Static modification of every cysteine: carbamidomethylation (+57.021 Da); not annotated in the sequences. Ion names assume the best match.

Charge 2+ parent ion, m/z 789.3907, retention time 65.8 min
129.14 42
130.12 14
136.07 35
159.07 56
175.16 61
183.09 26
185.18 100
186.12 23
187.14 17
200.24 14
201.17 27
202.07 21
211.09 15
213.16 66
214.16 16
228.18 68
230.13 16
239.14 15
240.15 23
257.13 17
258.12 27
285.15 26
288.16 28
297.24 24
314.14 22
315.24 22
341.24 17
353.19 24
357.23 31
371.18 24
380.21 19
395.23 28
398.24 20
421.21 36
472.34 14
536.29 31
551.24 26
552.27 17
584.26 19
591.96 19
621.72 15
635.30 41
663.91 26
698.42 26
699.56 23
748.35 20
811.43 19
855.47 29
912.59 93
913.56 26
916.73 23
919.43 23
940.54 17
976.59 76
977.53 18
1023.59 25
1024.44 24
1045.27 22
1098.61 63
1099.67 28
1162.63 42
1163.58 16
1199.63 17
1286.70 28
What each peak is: 175.16 (y1 +R), 421.21 (y3 +M(ox)V), 536.29 (y4 +D), 635.30 (y5 +V), 748.35 (y6 +L), 919.43 (y8 +GN), 976.59 (y9 +G), 1162.63 (y10 +W), 228.18 (b2 +IN), 315.24 (b3 +S), 211.09 (b2-NH3), 297.24 (b3-H2O), 398.24 (b4-H2O), 584.26 (b5-H2O), 698.42 (b7-H2O), 1286.70 (b12-H2O), 200.24 (a2), 159.07 (W immonium), 977.53 (y9 isotope), 1163.58 (y10 isotope)
First choice: INSTWGGNLVDM(ox)VR
Conf.: secure, 99%
Mods: oxidation on M12
Chemical formula: C67H108N20O22S
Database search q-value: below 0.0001
Organism: Mycolicibacterium smegmatis
Precursor neutral mass: 1576.767 Da
Residues whose order the peaks leave open: I1-N2, G7-N8, M12-V13

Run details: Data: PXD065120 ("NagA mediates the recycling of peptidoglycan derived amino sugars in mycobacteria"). The sample was sourced from Mycolicibacterium smegmatis. Cells grown in 7H9 to OD600 0.8, lysed by lysozyme, bead-beating and sonication; proteins run briefly on SDS-PAGE, in-gel trypsin digestion; nanoLC on Orbitrap Fusion, HCD, label-free. Recorded for this sample: material: whole cells; medium: Middlebrook 7H9; time: mid-exponential phase (OD600 0.8); genotype: wild type. Enzyme: trypsin. MS instrument: Orbitrap Fusion. Fragments were measured at unit resolution, so match them within 0.5 m/z.